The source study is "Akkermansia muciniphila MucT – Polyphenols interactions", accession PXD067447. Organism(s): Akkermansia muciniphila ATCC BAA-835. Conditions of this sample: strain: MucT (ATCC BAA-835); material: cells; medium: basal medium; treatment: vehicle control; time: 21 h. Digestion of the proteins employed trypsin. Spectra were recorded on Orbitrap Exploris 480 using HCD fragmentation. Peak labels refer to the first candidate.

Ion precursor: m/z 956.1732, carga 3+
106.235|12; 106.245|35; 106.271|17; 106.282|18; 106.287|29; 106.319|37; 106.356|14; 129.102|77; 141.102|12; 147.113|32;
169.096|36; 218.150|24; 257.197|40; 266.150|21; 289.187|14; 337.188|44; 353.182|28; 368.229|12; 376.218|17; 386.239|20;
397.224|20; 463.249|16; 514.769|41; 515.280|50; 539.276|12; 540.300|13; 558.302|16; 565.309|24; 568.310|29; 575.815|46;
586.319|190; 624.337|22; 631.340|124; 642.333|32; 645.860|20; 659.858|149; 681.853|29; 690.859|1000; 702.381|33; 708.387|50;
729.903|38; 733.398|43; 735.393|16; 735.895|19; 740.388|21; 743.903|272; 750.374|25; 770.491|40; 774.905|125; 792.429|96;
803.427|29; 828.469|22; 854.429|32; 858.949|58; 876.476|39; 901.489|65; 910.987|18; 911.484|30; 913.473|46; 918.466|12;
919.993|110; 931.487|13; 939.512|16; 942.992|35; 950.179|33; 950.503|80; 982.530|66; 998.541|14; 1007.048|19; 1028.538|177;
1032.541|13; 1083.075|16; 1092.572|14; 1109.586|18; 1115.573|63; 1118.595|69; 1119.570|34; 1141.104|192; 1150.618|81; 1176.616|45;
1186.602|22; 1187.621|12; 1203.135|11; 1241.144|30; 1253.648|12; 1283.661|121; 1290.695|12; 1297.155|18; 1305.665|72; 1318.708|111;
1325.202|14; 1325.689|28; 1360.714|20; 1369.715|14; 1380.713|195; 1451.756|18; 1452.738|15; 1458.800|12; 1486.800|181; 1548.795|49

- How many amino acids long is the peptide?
  Peptide length = 30 residues.

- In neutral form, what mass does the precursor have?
  In daltons, 2865.498, from (m/z − 1.00728) × 3.

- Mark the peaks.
  b2++ 129.102 | internal-AP-CO 141.102 | y1 147.113 | internal-AP 169.096 | y2 218.150 | b2 257.197 | internal-PAP 266.150 | y3 289.187 | internal-PAPA 337.188 | internal-PPAS 353.182 | b3-H2O 368.229 | y4 376.218 | b3 386.239 | y5 463.249 | y11++ 514.769 | b4 515.280 | b10++ 540.300 | internal-PGNKPA 565.309 | b5-H2O 568.310 | b11++ 575.815 | b5 586.319 | b12++ 624.337 | y7 631.340 | y14++ 642.333 | b13++ 659.858 | y15-H2O++ 681.853 | y15++ 690.859 | y8 702.381 | b14++ 708.387 | b15-NH3++ 735.393 | b15-NH3++ 13C 735.895 | b7 740.388 | b15++ 743.903 | y17++ 774.905 | b16++ 792.429 | y9 803.427 | b8 854.429 | y19++ 858.949 | b18++ 876.476 | b19-H2O++ 910.987 | b19-NH3++ 911.484 | y10-H2O 913.473 | b19++ 919.993 | y10 931.487 | y21++ 942.992 | precursor-H2O+++ 950.179 | precursor-NH3+++ 950.503 | b9 982.530 | y22-NH3++ 998.541 | y22++ 1007.048 | y11 1028.538 | b21++ 1032.541 | b22++ 1083.075 | y24++ 1092.572 | b23-H2O++ 1109.586 | y12 1115.573 | b23++ 1118.595 | y25++ 1141.104 | b11 1150.618 | y26++ 1176.616 | y13 1186.602 | y27++ 1241.144 | y14 1283.661 | y28-NH3++ 1297.155 | y28++ 1305.665 | b13 1318.708 | b29++ 1360.714 | y29++ 1369.715 | y15 1380.713 | y16 1451.756 | a15 1458.800 | b15 1486.800 | y17 1548.795

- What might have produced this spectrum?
  KKEEAPGNKPAPAPAPPASPQTAPASSAAK
Estimated probability: 0.99

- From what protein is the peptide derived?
  Uncharacterized protein (Amuc_0364, B2UMZ7), residues 494 to 523.

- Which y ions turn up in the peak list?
  y1, y2, y3, y4, y5, y7, y8, y9, y10, y11, y12, y13, y14, y15, y16, y17, y19, y21, y22, y24, y25, y26, y27, y28 and y29.